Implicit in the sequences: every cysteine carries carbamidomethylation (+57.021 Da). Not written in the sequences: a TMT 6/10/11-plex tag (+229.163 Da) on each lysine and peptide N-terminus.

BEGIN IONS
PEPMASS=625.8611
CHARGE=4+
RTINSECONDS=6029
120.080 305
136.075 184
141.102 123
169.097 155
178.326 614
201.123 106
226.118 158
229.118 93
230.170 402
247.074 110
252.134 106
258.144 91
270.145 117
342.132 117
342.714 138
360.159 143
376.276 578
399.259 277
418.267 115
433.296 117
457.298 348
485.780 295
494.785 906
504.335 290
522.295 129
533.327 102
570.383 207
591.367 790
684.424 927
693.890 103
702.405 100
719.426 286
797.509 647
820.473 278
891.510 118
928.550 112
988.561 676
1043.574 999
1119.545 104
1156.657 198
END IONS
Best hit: VQLNLMDLVSGIPATQSQK - 99%
Theoretical neutral mass: 2499.4136 Da | Precursor error: +0.7 ppm | Bonds covered: 14 of 18 | From protein: Laminin subunit beta-3 (LAMB3, Q13751) | Protein positions: 189-207
What each peak is: 141.102 [int(PA-CO)]; 169.097 [int(PA)]; 201.123 [int(DL-CO)]; 229.118 [int(DL)]; 230.170 [intact tag]; 247.074 [int(MD)]; 252.134 [int(PAT-H2O)]; 258.144 [int(SGI)]; 270.145 [int(PAT)]; 360.159 [int(LMD)]; 376.276 [y1]; 457.298 [b2]; 485.780 [y7-H2O^2]; 494.785 [y7^2]; 504.335 [y2]; 570.383 [b3]; 591.367 [y3]; 684.424 [b4]; 702.405 [y4-NH3]; 719.426 [y4]; 797.509 [b5]; 820.473 [y5]; 891.510 [y6]; 928.550 [b6]; 988.561 [y7]; 1043.574 [b7]; 1156.657 [b8]

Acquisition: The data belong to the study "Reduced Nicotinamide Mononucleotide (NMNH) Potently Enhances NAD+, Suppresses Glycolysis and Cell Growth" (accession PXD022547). Species sampled: Homo sapiens. Sample details: material: cultured cells. The sample was digested using trypsin. Fragmentation by HCD; spectra measured on Orbitrap Fusion Lumos.